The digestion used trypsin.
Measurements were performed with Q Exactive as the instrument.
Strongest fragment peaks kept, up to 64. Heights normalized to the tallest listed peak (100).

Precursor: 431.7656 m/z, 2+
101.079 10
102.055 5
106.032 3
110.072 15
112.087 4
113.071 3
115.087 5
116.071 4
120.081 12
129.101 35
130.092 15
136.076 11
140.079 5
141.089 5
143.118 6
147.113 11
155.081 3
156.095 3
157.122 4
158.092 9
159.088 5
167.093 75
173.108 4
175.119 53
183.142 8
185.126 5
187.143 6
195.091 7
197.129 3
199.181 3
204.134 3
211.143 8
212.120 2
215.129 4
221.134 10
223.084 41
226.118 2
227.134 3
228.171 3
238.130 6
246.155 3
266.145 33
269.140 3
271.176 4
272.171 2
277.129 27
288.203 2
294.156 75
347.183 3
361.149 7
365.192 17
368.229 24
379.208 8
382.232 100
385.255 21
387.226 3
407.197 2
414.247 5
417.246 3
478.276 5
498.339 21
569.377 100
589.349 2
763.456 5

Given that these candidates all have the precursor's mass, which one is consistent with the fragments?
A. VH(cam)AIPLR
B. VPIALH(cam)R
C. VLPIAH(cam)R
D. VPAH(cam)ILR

The answer is VH(cam)AIPLR, option A.

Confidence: 0.90
Matched peaks:
m/z 110.072: H immonium
m/z 112.087: R-NH3 immonium
m/z 158.092: y1-NH3
m/z 175.119: y1
m/z 211.143: int. IP
m/z 271.176: y2-NH3
m/z 288.203: y2
m/z 294.156: b2
m/z 347.183: b3-H2O
m/z 365.192: b3
m/z 368.229: y3-NH3
m/z 379.208: int. H(cam)AI
m/z 382.232: y6^2
m/z 385.255: y3
m/z 478.276: b4
m/z 498.339: y4
m/z 569.377: y5
m/z 763.456: y6